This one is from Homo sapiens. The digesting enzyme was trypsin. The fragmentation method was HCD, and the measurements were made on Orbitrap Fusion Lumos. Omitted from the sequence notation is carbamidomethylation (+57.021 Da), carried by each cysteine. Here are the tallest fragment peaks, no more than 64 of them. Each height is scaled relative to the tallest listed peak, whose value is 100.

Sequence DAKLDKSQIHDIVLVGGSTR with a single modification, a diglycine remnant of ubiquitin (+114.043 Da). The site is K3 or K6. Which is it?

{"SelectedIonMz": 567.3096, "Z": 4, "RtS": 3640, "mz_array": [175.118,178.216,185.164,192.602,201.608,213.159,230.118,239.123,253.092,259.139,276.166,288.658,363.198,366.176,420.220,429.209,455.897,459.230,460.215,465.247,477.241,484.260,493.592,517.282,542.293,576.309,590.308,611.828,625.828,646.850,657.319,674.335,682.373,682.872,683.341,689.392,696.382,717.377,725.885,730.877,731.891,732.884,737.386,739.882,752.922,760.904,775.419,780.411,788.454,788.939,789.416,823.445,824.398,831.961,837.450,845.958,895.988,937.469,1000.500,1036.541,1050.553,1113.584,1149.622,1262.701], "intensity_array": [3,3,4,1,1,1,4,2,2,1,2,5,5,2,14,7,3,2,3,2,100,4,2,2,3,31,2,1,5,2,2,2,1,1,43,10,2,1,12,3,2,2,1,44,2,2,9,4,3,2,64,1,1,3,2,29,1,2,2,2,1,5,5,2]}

It is K3, and not K6, that fits b3 at 429.209, b4 at 542.293 and b5 at 657.319. Modified at K3: DAK(+114.04)LDKSQIHDIVLVGGSTR.

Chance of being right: 99%
Fragment matches: 175.118 -> y1; 185.164 -> int IV-CO; 201.608 -> y4-H2O 2+; 213.159 -> int IV; 230.118 -> y5-H2O 2+; 239.123 -> y5 2+; 253.092 -> int HD; 259.139 -> y2-NH3; 276.166 -> y2; 288.658 -> y6 2+; 363.198 -> y3; 366.176 -> int IHD; 420.220 -> y4; 429.209 -> b3; 455.897 -> b11 3+; 459.230 -> y5-H2O; 460.215 -> y5-NH3; 465.247 -> int HDIV; 477.241 -> y5; 493.592 -> b12 3+; 542.293 -> b4; 576.309 -> y6; 625.828 -> b10 2+; 657.319 -> b5; 674.335 -> b11-H2O 2+; 683.341 -> b11 2+; 689.392 -> y7; 730.877 -> b12-H2O 2+; 739.882 -> b12 2+; 780.411 -> b13-H2O 2+; 788.454 -> y8; 789.416 -> b13 2+; 837.450 -> b14-NH3 2+; 845.958 -> b14 2+; 1000.500 -> b8; 1113.584 -> b9